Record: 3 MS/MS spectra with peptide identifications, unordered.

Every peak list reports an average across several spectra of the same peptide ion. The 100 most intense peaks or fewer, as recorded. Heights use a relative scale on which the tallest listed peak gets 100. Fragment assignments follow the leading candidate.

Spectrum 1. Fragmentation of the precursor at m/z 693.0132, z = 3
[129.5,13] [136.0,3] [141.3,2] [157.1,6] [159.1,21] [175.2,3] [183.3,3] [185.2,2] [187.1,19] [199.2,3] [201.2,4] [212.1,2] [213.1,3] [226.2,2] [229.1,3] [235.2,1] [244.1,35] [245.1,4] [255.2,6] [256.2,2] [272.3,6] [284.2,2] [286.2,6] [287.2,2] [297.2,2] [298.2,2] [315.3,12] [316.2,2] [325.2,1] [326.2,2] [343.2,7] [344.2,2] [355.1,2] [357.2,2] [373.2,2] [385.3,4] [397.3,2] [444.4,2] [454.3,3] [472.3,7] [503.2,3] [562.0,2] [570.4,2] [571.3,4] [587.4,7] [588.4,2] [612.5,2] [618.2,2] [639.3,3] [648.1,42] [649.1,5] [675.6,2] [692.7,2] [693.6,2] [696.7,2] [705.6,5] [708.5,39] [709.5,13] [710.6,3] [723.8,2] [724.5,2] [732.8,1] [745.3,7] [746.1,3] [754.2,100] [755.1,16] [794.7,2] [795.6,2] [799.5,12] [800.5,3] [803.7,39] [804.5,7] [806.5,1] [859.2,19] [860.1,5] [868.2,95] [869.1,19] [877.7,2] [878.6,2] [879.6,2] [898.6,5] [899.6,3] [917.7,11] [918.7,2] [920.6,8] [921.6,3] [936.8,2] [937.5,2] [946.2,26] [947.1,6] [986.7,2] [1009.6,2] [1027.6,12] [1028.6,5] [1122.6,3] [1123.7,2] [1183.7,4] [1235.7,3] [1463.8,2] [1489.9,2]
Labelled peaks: 175.2 -> y1; 272.3 -> y2; 385.3 -> y3; 708.5 -> y5; 920.6 -> y7; 612.5 -> y9^2+; 648.1 -> y10^2+; 705.6 -> y11^2+; 803.7 -> y13^2+; 868.2 -> y14^2+; 917.7 -> y15^2+; 946.2 -> y16^2+; 187.1 -> b2; 244.1 -> b3; 343.2 -> b4; 472.3 -> b5; 255.2 -> y2-17; 859.2 -> y14-18^2+; 226.2 -> b3-18; 315.3 -> a4; 754.2 -> y12^2+ or b14^2+; 159.1 -> Imm-W; 709.5 -> y5 M+1; 921.6 -> y7 M+1
Top hit: DAGVEVPDAFRPDHWLPR (prob. 99%)
Cleavages seen: 12 of 17 | Residues whose order the peaks leave open: D1-A2, V6-P7, F10-R11, P12-D13, H14-W15

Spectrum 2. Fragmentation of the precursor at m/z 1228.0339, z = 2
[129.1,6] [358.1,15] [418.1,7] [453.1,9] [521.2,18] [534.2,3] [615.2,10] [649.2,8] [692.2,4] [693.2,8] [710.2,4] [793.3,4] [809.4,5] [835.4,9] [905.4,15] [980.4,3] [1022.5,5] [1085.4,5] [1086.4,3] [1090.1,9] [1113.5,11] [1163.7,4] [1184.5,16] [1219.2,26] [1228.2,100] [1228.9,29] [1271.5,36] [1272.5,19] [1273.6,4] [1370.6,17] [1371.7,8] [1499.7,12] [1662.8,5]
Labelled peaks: 521.2 -> y5; 649.2 -> y6; 835.4 -> y8; 1113.5 -> y10; 1271.5 -> y12; 1370.6 -> y13; 1499.7 -> y14; 1662.8 -> y15; 1090.1 -> y19^2+; 1163.7 -> y20^2+; 793.3 -> b6; 1085.4 -> b8; 129.1 -> y1-18; 980.4 -> y9-18; 358.1 -> b3-18; 615.2 -> b5-18; 1184.5 -> b9 or y11; 1219.2 -> p-18^2+; 1086.4 -> b8 M+1; 1272.5 -> y12 M+1; 1371.7 -> y13 M+1
Top hit: EFVQEC(+57.02)YEVSADYEGKGDTTK (prob. 99%)
Cleavages seen: 10 of 20 | Protein match: Phosphoenolpyruvate carboxylase 1 (PEP1, P04711) | Position in protein: 59-79 | Residues whose order the peaks leave open: V3-C6, S10-A11, D12-Y13, E14-G15, G17-K21

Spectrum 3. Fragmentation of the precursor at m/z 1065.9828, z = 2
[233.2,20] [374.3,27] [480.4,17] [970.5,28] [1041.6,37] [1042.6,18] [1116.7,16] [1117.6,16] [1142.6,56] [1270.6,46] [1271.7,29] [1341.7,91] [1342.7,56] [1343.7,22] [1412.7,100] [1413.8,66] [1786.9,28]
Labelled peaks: 480.4 -> y4; 970.5 -> y8; 1041.6 -> y9; 1142.6 -> y10; 1270.6 -> y11; 1341.7 -> y12; 1412.7 -> y13; 1042.6 -> y9 M+1; 1271.7 -> y11 M+1; 1342.7 -> y12 M+1; 1413.8 -> y13 M+1
Top hit: ANC(+57.02)PYLAAQTATEMEAFSR (prob. 90%)
Cleavages seen: 7 of 18 | Residues whose order the peaks leave open: A1-L6, T12-E15, A16-R19

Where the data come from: Organism(s): Zea mays. The data were collected using HCD fragmentation. Fragment masses are of low resolution, good to about 0.5 m/z.